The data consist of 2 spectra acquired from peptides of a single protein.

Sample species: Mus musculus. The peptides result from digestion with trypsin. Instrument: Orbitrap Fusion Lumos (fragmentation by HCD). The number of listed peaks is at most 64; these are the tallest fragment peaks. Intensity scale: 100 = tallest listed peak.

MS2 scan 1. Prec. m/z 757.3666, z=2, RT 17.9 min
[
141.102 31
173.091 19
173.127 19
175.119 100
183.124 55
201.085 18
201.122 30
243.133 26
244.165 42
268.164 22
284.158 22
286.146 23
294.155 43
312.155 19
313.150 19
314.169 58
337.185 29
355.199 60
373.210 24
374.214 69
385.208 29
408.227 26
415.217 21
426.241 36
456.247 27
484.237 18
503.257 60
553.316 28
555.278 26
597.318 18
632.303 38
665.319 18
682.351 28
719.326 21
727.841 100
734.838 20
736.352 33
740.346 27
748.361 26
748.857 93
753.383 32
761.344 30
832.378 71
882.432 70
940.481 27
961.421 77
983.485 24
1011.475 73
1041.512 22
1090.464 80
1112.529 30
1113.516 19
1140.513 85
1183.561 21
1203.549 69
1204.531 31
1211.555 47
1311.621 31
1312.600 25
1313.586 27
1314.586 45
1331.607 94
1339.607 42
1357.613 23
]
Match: (+26.02)-RQLEEAEEEAQR - 90%
Fragment annotation: 173.091 -> EA-CO internal | 175.119 -> y1 | 183.124 -> b1 | 201.085 -> EA internal | 243.133 -> LE internal | 294.155 -> b2-NH3 | 374.214 -> y3 | 503.257 -> y4 | 632.303 -> y5 | 665.319 -> b5-NH3 | 682.351 -> b5 | 748.361 -> prec-H2O^2 | 748.857 -> prec-NH3^2 | 753.383 -> b6 | 761.344 -> y6 | 832.378 -> y7 | 882.432 -> b7 | 961.421 -> y8 | 983.485 -> a8 | 1011.475 -> b8 | 1090.464 -> y9 | 1112.529 -> a9 | 1140.513 -> b9 | 1183.561 -> a10 | 1203.549 -> y10 | 1211.555 -> b10 | 1311.621 -> a11 | 1313.586 -> y11-H2O | 1314.586 -> y11-NH3 | 1331.607 -> y11 | 1339.607 -> b11

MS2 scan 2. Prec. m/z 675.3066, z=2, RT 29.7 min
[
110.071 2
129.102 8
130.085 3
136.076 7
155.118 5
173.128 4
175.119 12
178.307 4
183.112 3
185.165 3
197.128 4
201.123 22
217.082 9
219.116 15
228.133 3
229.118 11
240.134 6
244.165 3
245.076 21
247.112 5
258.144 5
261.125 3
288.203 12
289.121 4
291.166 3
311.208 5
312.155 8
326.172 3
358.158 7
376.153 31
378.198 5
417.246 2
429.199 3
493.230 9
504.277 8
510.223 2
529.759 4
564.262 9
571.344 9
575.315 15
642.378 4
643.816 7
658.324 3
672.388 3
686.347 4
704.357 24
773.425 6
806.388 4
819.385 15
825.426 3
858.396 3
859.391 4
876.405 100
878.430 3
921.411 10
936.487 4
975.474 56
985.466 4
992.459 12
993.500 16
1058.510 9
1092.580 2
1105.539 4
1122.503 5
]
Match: DELADEIAN(+0.98)SSGK - 99%
Fragment annotation: 129.102 -> y1-H2O | 130.085 -> y1-NH3 | 217.082 -> a2 | 245.076 -> b2 | 291.166 -> y3 | 358.158 -> b3 | 378.198 -> y4 | 429.199 -> b4 | 493.230 -> y5 | 564.262 -> y6 | 806.388 -> y8 | 921.411 -> y9 | 992.459 -> y10 | 1105.539 -> y11

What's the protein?
Myosin-9 (Myh9, Q8VDD5).